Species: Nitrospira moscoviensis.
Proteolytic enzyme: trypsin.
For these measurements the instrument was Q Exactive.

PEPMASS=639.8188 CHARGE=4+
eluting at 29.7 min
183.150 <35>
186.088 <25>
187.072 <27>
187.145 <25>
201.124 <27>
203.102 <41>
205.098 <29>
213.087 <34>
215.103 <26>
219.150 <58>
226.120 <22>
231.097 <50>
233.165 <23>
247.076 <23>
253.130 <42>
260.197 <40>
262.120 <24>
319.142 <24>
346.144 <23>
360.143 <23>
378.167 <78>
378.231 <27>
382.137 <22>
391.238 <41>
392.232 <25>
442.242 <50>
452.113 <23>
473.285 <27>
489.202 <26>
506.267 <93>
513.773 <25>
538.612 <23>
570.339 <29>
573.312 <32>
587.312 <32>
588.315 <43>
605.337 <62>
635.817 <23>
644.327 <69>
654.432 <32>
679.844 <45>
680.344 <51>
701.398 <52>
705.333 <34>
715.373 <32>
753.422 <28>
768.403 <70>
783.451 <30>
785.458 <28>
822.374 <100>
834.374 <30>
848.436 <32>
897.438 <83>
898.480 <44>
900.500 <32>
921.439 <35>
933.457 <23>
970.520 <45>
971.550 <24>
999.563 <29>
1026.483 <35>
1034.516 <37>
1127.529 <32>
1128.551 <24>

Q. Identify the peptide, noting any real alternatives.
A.
#1 VRADKNVN[Deamidated]AGFNAATEEYVDMIK 95%

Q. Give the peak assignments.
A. y2 = 260.197, int. GFN = 319.142, int. VDM = 346.144, int. TEE = 360.143, int. YVD = 378.167, y3 = 391.238, b7++ = 392.232, b4 = 442.242, y4 = 506.267, b10++ = 513.773, b5 = 570.339, b11++ = 587.312, y5-NH3 = 588.315, y5 = 605.337, b12-NH3++ = 635.817, b12++ = 644.327, b13++ = 679.844, b13++ 13C = 680.344, b14++ = 715.373, y6 = 768.403, b7 = 783.451, y7 = 897.438, b8 = 898.480, y8 = 1026.483, y9 = 1127.529